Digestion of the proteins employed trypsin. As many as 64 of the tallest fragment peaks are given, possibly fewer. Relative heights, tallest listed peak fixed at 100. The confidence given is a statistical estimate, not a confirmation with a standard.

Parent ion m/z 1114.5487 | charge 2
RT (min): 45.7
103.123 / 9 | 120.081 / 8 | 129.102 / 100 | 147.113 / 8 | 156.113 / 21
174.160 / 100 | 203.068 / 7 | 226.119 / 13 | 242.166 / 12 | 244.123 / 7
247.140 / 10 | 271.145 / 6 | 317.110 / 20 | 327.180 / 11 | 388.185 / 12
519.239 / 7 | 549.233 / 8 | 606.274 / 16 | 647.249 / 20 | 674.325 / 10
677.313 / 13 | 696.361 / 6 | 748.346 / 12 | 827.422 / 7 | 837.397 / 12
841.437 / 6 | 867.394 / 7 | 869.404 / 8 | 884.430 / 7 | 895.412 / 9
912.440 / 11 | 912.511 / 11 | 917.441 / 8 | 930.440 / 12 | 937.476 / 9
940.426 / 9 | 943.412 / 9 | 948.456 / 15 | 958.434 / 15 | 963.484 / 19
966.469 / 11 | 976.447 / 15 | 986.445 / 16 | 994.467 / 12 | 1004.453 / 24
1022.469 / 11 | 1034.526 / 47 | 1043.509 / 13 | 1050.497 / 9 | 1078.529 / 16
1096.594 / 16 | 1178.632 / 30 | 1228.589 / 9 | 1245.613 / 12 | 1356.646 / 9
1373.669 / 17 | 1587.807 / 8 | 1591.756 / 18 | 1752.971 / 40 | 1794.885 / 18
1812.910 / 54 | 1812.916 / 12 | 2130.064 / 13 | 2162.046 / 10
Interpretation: SDNVPQTLQQLQQAASNEEK [confident]
PTMs: none | Intensity explained: 36% | Backbone bonds with an ion: 12 of 19 | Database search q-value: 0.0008 | Order not fixed by the main ion series: S1-D2, P5-Q6, T7-L8, Q10-L11, N17-E19
Identified fragments:
y1-H2O	129.102
y1	147.113
b2	203.068
b3	317.110
y4	519.239
y5	606.274
y6	677.313
y7	748.346
b8-H2O	837.397
b9-NH3	966.469
y9-H2O	986.445
y9	1004.453
y11-NH3	1228.589
y11	1245.613
y12-NH3	1356.646
y12	1373.669
y14	1587.807
y16-H2O	1794.885
y16	1812.910